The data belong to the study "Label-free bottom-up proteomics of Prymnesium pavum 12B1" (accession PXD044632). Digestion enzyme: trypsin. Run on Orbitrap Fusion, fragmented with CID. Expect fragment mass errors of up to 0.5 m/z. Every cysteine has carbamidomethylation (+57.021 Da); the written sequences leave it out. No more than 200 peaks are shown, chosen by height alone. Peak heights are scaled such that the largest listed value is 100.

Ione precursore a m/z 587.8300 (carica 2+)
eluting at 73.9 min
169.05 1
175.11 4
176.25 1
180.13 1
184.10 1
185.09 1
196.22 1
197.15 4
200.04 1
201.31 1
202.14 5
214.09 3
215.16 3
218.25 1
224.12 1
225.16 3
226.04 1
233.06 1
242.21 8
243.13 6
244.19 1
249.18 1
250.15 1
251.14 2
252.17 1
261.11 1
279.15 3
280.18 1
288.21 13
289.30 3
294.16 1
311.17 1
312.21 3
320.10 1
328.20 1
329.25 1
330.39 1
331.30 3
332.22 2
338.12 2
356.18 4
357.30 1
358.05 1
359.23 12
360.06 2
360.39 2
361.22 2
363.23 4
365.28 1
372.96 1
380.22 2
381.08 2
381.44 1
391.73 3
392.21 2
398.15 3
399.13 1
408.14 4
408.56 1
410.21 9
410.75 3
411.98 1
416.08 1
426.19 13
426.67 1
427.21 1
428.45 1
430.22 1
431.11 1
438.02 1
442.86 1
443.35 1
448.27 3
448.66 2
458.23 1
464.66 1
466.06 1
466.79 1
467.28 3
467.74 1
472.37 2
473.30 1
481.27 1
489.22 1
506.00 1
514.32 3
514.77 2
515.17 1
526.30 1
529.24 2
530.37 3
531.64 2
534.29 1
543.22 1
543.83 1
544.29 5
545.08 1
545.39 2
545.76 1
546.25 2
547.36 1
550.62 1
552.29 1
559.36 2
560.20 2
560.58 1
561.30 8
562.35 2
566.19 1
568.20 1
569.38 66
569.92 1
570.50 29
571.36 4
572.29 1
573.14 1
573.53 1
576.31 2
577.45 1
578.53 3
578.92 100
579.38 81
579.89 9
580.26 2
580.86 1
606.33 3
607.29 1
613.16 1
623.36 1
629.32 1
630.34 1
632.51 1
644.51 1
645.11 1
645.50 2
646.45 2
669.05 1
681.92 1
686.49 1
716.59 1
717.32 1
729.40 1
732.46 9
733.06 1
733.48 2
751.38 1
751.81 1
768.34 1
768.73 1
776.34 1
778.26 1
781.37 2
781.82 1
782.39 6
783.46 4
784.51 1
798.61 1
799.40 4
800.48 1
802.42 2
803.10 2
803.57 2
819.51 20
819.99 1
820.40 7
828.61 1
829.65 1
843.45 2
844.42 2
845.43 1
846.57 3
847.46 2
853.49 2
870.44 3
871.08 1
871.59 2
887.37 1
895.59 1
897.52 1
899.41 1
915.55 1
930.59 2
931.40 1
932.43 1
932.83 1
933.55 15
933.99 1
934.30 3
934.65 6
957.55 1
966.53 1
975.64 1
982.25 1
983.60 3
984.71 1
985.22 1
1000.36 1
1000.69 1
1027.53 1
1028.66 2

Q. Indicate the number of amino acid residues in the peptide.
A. A total of 10 residues.

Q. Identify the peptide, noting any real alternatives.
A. QLSNYPLALR, probability 95%

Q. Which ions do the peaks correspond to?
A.
mz,ion
578.92,precursor-H2O(2+)
569.38,y5
933.55,y8
288.21,y2
426.19,b4-NH3
359.23,y3
732.46,y6
242.21,b2
175.11,y1
799.40,b7-NH3
467.28,y8(2+)
606.33,b5
870.44,b8-NH3
983.60,b9-NH3
214.09,a2
846.57,y7
225.16,b2-NH3
312.21,b3-NH3
472.37,y4
847.46,y7 iso1
360.06,y3 iso1
607.29,b5 iso1
984.71,b9-NH3 iso1
800.48,b7-NH3 iso1

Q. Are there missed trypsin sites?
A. Zero missed sites.

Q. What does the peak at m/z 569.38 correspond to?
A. m/z 569.38 is assigned as y5, that is, the last 5 residues (PLALR), charge 1+.